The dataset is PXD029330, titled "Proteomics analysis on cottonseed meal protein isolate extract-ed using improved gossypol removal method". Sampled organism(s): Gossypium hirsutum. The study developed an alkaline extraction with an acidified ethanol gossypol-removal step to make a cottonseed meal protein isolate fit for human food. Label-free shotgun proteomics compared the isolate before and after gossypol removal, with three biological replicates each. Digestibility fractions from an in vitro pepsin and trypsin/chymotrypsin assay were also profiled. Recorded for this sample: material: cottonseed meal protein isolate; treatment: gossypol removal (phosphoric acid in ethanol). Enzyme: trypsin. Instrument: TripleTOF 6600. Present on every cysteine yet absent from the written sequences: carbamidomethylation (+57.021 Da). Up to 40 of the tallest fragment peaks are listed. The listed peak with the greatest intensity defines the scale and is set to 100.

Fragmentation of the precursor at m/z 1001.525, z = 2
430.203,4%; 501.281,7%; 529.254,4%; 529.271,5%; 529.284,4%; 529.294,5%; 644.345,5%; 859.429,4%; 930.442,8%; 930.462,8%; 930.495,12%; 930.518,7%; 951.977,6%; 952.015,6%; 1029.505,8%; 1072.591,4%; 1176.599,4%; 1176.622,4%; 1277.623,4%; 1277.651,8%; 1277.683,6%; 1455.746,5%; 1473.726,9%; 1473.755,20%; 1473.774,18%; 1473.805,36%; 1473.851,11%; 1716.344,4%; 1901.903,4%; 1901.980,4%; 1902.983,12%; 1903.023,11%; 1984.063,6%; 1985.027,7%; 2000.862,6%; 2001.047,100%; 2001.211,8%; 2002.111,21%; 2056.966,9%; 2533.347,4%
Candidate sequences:
1. VPANFPVTFVASQNQNLR (0.90)
Modifications: none; Molecular formula: C90H140N26O26; Calculated monoisotopic mass: 2001.0432 Da; Backbone bonds with an ion: 7 of 17; Specificity: one end was not made by the enzyme; Order not shown by the fragments: P2-F5, P6-V7, F9-V10, S12-Q13, N14-R18
Assigned peaks:
430.203,4% = none; 501.281,7% = a5; 529.254,4% = none; 529.271,5% = b5; 529.284,4% = none; 529.294,5% = none; 644.345,5% = y5; 859.429,4% = y7; 930.442,8% = none; 930.462,8% = y8; 930.495,12% = none; 930.518,7% = none; 951.977,6% = y17 2+; 952.015,6% = none; 1029.505,8% = none; 1072.591,4% = b10; 1176.599,4% = none; 1176.622,4% = y10; 1277.623,4% = none; 1277.651,8% = y11; 1277.683,6% = none; 1455.746,5% = b14-NH3; 1473.726,9% = none; 1473.755,20% = none; 1473.774,18% = y13; 1473.805,36% = none; 1473.851,11% = none; 1716.344,4% = none; 1901.903,4% = none; 1901.980,4% = none; 1902.983,12% = y17; 1903.023,11% = none; 1984.063,6% = none; 1985.027,7% = none; 2000.862,6% = none; 2001.047,100% = none; 2001.211,8% = none; 2002.111,21% = none; 2056.966,9% = none; 2533.347,4% = none